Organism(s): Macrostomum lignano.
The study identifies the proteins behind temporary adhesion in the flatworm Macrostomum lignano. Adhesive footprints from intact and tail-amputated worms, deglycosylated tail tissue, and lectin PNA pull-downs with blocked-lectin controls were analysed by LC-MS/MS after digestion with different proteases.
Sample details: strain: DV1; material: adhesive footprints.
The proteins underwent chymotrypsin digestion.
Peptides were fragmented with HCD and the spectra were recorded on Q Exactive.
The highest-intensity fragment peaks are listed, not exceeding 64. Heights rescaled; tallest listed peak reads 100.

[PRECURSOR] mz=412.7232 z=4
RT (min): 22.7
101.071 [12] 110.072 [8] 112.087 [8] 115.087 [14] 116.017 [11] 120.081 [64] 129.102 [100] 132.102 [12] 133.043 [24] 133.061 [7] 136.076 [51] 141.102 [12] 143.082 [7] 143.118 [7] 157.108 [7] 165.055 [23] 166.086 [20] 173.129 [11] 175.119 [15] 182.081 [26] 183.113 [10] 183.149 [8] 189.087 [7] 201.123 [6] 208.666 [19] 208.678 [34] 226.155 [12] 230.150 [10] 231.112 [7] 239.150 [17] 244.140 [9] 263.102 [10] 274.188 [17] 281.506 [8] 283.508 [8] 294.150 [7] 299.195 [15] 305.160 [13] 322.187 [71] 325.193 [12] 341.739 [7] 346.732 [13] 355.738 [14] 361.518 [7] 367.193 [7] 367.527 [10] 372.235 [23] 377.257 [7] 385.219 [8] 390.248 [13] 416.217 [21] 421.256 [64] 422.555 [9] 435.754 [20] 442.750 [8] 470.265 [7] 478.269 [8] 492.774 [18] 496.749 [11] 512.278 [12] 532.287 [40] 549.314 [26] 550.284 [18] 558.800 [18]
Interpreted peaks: {"166.086": "y1", "322.187": "y2", "421.256": "y3", "549.314": "y4", "244.140": "b2", "372.235": "b3", "299.195": "b5^2", "355.738": "b6^2", "435.754": "b7^2", "492.774": "b8^2", "550.284": "b9^2", "367.193": "b9^3", "305.160": "y2-NH3", "532.287": "y4-NH3", "346.732": "b6-H2O^2", "101.071": "immonium Q", "112.087": "immonium R-NH3", "120.081": "immonium F", "133.043": "immonium C(cam)", "367.527": "b9^3 13C"}
First choice: RSKPKIC(cam)NDQVRF
Est. probability: 0.99
Mods: carbamidomethylation on C7; Chemical formula: C70H118N24O20S; Monoisotopic mass: 1646.8675 Da; Error: -2.3 ppm; Intensity explained: 43%; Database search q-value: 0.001; Neutral mass: 1646.864 Da; Order taken from the database: R1-S2, P4-K5